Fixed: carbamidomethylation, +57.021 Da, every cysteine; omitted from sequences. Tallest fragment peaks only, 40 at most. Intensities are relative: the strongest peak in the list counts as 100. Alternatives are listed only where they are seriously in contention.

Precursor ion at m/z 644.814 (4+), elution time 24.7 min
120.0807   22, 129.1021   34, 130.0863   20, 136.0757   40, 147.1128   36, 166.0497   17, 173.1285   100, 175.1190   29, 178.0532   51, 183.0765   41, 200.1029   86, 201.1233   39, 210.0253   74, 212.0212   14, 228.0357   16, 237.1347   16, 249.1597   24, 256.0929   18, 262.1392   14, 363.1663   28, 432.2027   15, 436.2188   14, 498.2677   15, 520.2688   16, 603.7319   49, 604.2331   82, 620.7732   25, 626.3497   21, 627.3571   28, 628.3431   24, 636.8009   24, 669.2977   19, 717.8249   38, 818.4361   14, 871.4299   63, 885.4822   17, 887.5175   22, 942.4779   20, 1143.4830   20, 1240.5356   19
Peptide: TVTIENHPHLPPPPMCSVHPCR
How sure: probable
Lower-ranked matches: n/a
Formula: C111H174N34O31S3
Bonds covered: 7 of 21
Protein: Ubiquitin-like-conjugating enzyme ATG3 (ATG3, Q9NT62)
Location: 244-265
Identified fragments: 173.13 (a2); 175.12 (y1); 201.12 (b2); 432.20 (y3); 620.77 (y10++); 669.30 (y11++); 717.82 (y12++); 1143.48 (y9); 1240.54 (y10)

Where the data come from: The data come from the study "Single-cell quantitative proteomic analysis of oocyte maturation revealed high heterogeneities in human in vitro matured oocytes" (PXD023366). Sample organism: Homo sapiens. Sample conditions: material: oocyte (single cell); time: metaphase II; treatment: in vitro maturation. Peptides were produced with trypsin as the protease. Mass spectrometer Q Exactive HF, fragmentation HCD.